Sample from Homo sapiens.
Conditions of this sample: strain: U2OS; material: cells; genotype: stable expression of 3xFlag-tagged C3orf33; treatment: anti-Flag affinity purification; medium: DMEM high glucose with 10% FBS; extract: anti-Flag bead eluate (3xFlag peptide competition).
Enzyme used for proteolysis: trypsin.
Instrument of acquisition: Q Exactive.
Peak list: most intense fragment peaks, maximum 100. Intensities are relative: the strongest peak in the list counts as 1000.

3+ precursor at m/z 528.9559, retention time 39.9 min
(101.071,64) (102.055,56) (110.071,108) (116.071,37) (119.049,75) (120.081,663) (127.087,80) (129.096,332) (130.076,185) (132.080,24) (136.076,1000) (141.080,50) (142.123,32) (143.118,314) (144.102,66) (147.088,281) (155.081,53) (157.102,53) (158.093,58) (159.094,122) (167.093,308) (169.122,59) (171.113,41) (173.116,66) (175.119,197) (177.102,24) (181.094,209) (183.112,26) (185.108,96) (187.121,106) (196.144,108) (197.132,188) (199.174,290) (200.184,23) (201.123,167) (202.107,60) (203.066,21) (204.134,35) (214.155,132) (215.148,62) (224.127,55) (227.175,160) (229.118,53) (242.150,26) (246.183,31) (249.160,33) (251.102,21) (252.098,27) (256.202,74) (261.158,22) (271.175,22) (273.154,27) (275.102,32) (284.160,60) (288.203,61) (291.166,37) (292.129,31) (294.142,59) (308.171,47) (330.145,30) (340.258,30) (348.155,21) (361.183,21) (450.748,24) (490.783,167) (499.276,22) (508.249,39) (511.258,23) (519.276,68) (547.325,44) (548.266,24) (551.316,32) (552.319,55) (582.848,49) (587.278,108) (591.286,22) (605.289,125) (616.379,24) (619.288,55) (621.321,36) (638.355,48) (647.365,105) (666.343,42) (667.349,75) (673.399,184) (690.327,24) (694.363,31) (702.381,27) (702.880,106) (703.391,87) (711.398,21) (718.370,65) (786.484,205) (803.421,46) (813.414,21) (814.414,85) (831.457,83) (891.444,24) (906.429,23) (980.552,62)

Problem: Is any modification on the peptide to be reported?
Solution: Yes, the peptide has carbamidomethylation on H6.

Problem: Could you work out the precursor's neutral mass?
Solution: 1583.846 Da = 3 × (m/z − 1.00728).

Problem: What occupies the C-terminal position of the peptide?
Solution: Arginine, written R.

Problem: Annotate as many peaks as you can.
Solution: {"immonium Y": 136.076, "y7": 786.484, "y1": 175.119, "y6": 673.399, "y8^2": 490.783, "b5": 605.289, "immonium H": 110.071, "b5-H2O": 587.278, "y12-NH3^2": 702.880, "y11^2": 647.365, "immonium Q": 101.071, "y8": 980.552, "y2": 288.203, "y1-NH3": 158.093, "immonium E": 102.055, "y10^2": 582.848, "y11-H2O^2": 638.355, "y9^2": 547.325, "internal-EALH[Carbamidomethyl]": 508.249, "b2-NH3": 275.102, "b2": 292.129, "y12-H2O^2": 702.381, "y5": 616.379, "y2-NH3": 271.175, "y12^2": 711.398}

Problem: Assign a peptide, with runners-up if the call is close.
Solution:
- YQEALH[Carbamidomethyl]LGSQLLR, 0.90

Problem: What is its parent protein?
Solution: 26S proteasome non-ATPase regulatory subunit 11 (PSMD11, O00231), residues 143 to 155.

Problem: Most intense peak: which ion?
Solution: m/z 136.076 is assigned as immonium Y, that is, the immonium ion of tyrosine.